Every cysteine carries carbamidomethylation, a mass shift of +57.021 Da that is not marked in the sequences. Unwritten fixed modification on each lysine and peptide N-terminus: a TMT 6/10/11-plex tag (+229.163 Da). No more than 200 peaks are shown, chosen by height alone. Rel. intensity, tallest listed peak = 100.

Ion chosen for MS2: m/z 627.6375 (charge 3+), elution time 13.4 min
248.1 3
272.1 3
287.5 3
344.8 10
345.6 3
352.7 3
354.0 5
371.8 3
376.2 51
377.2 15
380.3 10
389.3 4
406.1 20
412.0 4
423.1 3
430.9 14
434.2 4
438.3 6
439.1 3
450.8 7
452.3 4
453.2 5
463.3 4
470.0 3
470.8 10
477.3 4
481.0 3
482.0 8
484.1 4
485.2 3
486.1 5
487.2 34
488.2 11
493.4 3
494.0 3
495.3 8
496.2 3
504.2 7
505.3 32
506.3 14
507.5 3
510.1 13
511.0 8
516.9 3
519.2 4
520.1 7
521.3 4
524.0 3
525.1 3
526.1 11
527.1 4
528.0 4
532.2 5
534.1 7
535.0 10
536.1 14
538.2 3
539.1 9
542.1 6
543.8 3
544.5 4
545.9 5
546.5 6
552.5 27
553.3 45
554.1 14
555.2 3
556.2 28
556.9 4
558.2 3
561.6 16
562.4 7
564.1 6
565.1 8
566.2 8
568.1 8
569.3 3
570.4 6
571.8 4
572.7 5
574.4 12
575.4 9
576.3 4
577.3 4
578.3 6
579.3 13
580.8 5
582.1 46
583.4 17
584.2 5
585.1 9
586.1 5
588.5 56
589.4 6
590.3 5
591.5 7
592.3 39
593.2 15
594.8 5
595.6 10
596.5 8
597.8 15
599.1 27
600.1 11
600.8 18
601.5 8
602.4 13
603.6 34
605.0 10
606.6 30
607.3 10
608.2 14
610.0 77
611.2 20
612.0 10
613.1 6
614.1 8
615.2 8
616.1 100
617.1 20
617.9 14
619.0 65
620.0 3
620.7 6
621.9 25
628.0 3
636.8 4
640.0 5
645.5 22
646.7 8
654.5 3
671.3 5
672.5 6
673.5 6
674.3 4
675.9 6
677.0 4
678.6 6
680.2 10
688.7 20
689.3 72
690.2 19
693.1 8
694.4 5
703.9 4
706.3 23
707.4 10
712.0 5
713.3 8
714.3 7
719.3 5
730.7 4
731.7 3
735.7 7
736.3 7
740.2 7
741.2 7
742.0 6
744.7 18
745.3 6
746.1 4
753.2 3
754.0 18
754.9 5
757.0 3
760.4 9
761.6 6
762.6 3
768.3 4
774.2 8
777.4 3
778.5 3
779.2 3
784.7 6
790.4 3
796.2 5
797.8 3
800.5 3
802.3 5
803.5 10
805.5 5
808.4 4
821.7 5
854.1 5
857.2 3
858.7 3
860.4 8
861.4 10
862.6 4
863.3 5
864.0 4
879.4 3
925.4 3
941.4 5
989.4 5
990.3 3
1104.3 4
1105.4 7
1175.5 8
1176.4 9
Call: EQPEM(ox)EDANSEK
Reliability: 99%
Runners-up: none close
Modified residues: oxidation on M5 | Chemical formula: C71[13C]8H127N17[15N]2O31S | Monoisotopic mass: 1879.8875 Da | Share of listed intensity explained: 20% | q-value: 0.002 | Observed mass: 1879.891 Da
Marked peaks:
376.2  y1
377.2  y1 isotope
487.2  b2
505.3  y2
506.3  y2 isotope
566.2  b3-H2O
588.5  b8²⁺
592.3  y3
593.2  y3 isotope
645.5  b9²⁺
689.3  b10²⁺ or y4-NH3
706.3  y4
707.4  y4 isotope
777.4  y5
860.4  b5
989.4  b6
990.3  b6 isotope
1175.5  b8

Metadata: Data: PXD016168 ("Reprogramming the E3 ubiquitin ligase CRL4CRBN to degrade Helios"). Sampled organism(s): Homo sapiens. Sample conditions: run type: fraction series; strain: Jurkat; material: cells; health: T-cell acute lymphoblastic leukemia cell line; time: 4 hours; tmt channels: vehicle (DMSO) x3, ALV1 1 µM, ALV2 1 µM; fraction: 1. Proteins were cut into peptides with trypsin. The fragmentation method was CID, and the measurements were made on Orbitrap Fusion Lumos. The fragment scans are low resolution (about ±0.5 m/z).